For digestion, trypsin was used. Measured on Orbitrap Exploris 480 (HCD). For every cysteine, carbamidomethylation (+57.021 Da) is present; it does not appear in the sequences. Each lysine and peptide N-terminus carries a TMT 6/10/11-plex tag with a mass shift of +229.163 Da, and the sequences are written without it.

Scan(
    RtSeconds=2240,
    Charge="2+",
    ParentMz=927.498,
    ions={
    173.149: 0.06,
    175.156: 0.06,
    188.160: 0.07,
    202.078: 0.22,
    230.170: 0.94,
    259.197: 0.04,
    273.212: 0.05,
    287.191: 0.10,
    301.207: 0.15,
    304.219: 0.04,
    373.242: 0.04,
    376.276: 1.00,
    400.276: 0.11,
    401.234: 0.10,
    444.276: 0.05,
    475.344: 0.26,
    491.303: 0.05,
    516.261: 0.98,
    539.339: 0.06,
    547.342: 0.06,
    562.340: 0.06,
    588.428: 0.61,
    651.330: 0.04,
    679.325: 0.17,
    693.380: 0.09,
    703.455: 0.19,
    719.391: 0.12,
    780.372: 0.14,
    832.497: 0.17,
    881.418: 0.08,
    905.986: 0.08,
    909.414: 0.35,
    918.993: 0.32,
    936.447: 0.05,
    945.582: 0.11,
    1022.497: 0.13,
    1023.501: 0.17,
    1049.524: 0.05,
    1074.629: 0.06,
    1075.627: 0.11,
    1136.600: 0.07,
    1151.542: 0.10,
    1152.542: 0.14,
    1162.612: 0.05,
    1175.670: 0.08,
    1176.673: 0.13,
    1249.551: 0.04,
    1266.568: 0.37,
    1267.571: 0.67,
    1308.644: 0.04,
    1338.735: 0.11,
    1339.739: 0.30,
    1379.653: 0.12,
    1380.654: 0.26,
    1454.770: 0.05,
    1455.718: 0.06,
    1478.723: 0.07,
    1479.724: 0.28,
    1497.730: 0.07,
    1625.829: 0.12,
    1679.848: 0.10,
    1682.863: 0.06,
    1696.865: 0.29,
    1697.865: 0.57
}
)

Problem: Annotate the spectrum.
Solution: 376.276 y1 | 475.344 y2 | 588.428 y3 | 703.455 y4 | 832.497 y5 | 945.582 y6 | 1074.629 y7 | 1175.670 y8 | 1338.735 y9 | 287.191 b1 | 401.234 b2 | 516.261 b3 | 679.325 b4 | 780.372 b5 | 909.414 b6 | 1022.497 b7 | 1151.542 b8 | 1266.568 b9 | 1379.653 b10 | 1478.723 b11 | 1249.551 b9-NH3 | 259.197 a1 | 373.242 a2 | 651.330 a4 | 881.418 a6 | 918.993 precursor-NH3++ | 230.170 whole tag | 1023.501 b7 13C | 1152.542 b8 13C

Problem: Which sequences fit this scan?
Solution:
1. GNDYTEIEDLVK	confident, 99%

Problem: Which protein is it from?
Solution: UDP-N-acetylmuramoylalanine--D-glutamate ligase (murD, A0A411DSA5, Chryseobacterium indologenes), residues 352 to 363.

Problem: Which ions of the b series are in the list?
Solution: b1, b2, b3, b4, b5, b6, b7, b8, b9, b10 and b11.

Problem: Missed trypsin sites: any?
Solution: Missed cleavages: none.

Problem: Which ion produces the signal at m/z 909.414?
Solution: m/z 909.414: b6, the first 6 residues (GNDYTE), charge 1+.